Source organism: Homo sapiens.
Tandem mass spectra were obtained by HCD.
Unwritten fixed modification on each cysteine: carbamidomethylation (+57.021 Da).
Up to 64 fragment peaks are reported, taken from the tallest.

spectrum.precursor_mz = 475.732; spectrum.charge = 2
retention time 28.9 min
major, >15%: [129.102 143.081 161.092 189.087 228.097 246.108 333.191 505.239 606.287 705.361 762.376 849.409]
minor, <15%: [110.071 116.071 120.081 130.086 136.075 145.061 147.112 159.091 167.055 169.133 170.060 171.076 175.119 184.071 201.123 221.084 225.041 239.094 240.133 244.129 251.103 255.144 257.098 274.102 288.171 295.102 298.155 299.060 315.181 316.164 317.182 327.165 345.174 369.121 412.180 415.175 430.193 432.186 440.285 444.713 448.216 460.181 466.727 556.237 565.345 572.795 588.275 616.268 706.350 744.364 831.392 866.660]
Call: TSGVTGDWK, near certain
PTMs: none
Formula: C41H63N11O15
Monoisotopic mass: 949.4505 Da
Intensity explained: 80%
Cleavages seen: 8 of 8
Protein's organism: Homo sapiens
Neutral mass: 949.449 Da
Residues the ladder does not order: none
Annotated peaks: y1 +K (147.112) | y2 +W (333.191) | y3 +D (448.216) | y4 +G (505.239) | y5 +T (606.287) | y6 +V (705.361) | y7 +G (762.376) | y8 +S (849.409) | b2 +TS (189.087) | b3 +G (246.108) | b4 +V (345.174) | y1-H2O (129.102) | y1-NH3 (130.086) | y2-H2O (315.181) | y2-NH3 (316.164) | y5-H2O (588.275) | y7-H2O (744.364) | y8-H2O (831.392) | b2-H2O (171.076) | b3-H2O (228.097) | b4-H2O (327.165) | a2 (161.092) | a4 (317.182) | parent-H2O(2+) (466.727) | internal SG (145.061) | internal VT (201.123) | internal SGV (244.129) | internal TGD (274.102) | internal TGDW (460.181) | immonium W (159.091)